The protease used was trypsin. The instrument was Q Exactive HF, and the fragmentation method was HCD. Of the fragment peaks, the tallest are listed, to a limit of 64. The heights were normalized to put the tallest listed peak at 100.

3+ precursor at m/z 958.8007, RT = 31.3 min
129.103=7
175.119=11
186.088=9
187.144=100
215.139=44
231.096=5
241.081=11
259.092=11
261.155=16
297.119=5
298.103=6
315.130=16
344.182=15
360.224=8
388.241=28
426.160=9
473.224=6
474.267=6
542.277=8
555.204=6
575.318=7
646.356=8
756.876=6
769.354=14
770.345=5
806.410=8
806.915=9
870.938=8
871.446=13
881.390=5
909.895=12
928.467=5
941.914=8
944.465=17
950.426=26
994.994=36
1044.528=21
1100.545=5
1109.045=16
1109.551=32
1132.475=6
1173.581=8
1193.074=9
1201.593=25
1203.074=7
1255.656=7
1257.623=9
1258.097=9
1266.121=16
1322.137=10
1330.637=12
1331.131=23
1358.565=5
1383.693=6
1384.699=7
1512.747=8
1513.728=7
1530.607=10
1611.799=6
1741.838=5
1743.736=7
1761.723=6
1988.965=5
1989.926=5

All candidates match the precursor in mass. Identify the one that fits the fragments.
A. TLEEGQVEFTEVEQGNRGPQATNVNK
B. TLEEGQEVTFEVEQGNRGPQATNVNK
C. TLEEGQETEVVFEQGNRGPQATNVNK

The answer is B, TLEEGQEVTFEVEQGNRGPQATNVNK.

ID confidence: 99%
Assigned peaks: {"129.103": "y1-H2O", "186.088": "GQ internal", "187.144": "a2", "215.139": "b2", "231.096": "EE-CO internal", "241.081": "EE-H2O internal", "259.092": "EE internal", "261.155": "y2", "297.119": "EGQ-H2O internal", "315.130": "EGQ internal", "344.182": "b3", "360.224": "y3", "473.224": "b4", "474.267": "y4", "575.318": "y5", "646.356": "y6", "756.876": "y14++", "806.410": "y15++", "806.915": "y15++ 13C", "870.938": "y16++", "871.446": "y8", "928.467": "y9", "944.465": "y17++", "994.994": "y18++", "1044.528": "y19++", "1100.545": "y20-NH3++", "1109.045": "y20++", "1109.551": "y20++ 13C", "1193.074": "y22-NH3++", "1201.593": "y22++", "1255.656": "y12", "1258.097": "b23++", "1266.121": "y23++", "1322.137": "y24-NH3++", "1330.637": "y24++", "1331.131": "y24++ 13C", "1383.693": "y13", "1384.699": "y13 13C", "1512.747": "y14", "1611.799": "y15", "1988.965": "y18"}